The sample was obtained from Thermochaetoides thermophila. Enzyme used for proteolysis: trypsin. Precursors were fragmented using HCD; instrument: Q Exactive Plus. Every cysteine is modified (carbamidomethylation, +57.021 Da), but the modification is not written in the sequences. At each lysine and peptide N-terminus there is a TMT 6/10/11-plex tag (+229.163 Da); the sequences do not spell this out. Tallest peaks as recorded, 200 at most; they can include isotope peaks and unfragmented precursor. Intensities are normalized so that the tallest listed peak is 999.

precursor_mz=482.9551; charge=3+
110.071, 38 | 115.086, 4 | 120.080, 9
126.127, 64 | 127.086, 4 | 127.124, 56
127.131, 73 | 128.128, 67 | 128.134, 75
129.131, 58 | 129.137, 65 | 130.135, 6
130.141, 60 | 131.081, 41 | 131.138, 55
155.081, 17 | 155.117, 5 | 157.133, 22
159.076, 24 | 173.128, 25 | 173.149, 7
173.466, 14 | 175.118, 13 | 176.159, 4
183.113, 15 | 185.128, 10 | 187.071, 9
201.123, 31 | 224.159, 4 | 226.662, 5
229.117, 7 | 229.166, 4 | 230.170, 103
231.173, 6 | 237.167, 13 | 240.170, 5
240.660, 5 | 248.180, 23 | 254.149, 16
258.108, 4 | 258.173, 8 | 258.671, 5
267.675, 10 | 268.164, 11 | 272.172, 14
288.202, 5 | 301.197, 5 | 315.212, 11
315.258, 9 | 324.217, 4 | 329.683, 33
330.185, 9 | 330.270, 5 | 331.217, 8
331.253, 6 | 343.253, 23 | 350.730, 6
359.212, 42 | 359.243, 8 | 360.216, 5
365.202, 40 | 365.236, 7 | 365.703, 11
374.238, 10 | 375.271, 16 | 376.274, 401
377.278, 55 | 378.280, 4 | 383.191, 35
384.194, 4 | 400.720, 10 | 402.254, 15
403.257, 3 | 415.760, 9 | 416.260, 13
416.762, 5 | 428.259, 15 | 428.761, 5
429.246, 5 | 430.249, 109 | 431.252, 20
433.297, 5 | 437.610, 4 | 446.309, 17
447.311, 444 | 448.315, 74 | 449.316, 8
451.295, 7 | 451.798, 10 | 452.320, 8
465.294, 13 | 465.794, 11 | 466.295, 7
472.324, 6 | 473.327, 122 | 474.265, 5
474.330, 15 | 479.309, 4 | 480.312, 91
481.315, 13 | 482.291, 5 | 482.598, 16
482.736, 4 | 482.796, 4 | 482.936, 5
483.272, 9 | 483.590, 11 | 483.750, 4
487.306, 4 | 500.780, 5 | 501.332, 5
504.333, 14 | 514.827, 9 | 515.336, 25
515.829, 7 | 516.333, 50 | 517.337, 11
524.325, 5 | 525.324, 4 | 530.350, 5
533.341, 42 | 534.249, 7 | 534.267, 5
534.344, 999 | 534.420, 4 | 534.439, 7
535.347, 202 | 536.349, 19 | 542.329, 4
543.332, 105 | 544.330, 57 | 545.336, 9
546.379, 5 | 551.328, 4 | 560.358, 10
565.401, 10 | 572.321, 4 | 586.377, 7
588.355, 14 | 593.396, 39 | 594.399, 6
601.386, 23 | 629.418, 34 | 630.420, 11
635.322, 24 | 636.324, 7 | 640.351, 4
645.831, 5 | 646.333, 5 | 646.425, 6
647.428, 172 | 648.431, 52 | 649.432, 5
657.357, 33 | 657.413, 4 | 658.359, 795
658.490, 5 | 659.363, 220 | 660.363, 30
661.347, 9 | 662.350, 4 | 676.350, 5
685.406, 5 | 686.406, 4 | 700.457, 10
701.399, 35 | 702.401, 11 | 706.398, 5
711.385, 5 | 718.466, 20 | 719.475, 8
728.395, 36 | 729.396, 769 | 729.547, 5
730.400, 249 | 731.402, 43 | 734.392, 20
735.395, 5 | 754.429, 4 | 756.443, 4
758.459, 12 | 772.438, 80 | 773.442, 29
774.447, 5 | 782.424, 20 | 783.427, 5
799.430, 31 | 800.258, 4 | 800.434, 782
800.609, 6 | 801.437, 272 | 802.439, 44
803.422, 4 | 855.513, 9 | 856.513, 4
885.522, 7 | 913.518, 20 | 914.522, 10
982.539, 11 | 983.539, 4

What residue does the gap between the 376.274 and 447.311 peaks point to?
The gap equals 71.037 and corresponds to alanine (A), which has a residue mass of 71.037.

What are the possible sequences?
EAIDAALSAK (0.99)

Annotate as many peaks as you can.
126.127 = reporter ion | 127.124 = reporter ion | 127.131 = reporter ion | 128.128 = reporter ion | 128.134 = reporter ion | 129.131 = reporter ion | 129.137 = reporter ion | 130.135 = reporter ion | 130.141 = reporter ion | 131.081 = int(SA-CO) | 131.138 = reporter ion | 157.133 = int(AI-CO) | 159.076 = int(SA) | 173.128 = int(LS-CO) | 183.113 = int(LS-H2O) | 185.128 = int(AI) | 187.071 = int(DA) | 201.123 = int(LS) | 224.159 = y2^2 | 229.117 = int(ID) | 230.170 = intact tag | 231.173 = intact tag isotope | 258.108 = int(DAA) | 258.671 = y3-H2O^2 | 267.675 = y3^2 | 315.212 = y4-H2O^2 | 324.217 = y4^2 | 331.217 = a1 | 350.730 = y5-H2O^2 | 359.212 = b1 | 360.216 = b1 isotope | 376.274 = y1 | 377.278 = y1 isotope | 378.280 = y1 2nd isotope | 402.254 = a2 | 403.257 = a2 isotope | 430.249 = b2 | 431.252 = b2 isotope | 447.311 = y2 | 448.315 = y2 isotope | 449.316 = y2 2nd isotope | 515.336 = a3 | 516.333 = y3-H2O | 517.337 = y3-H2O isotope | 534.344 = y3 | 535.347 = y3 isotope | 536.349 = y3 2nd isotope | 543.332 = b3 | 629.418 = y4-H2O | 630.420 = y4-H2O isotope | 640.351 = b4-H2O | 647.428 = y4 | 648.431 = y4 isotope | 649.432 = y4 2nd isotope | 658.359 = b4 | 659.363 = b4 isotope | 660.363 = b4 2nd isotope | 700.457 = y5-H2O | 701.399 = a5 | 702.401 = a5 isotope | 711.385 = b5-H2O | 718.466 = y5 | 719.475 = y5 isotope | 729.396 = b5 | 730.400 = b5 isotope | 731.402 = b5 2nd isotope | 772.438 = a6 | 773.442 = a6 isotope | 774.447 = a6 2nd isotope | 782.424 = b6-H2O | 783.427 = b6-H2O isotope | 800.434 = b6 | 801.437 = b6 isotope | 802.439 = b6 2nd isotope | 885.522 = a7 | 913.518 = b7 | 914.522 = b7 isotope | 982.539 = b8-H2O | 983.539 = b8-H2O isotope
Apparently also in the isolation window: IHIPGLDPK, 3+, precursor 483.31. Ions: 473.327 = y2 | 480.312 = b2 | 588.355 = y3 | 593.396 = b3 | 758.459 = y5 | 855.513 = y6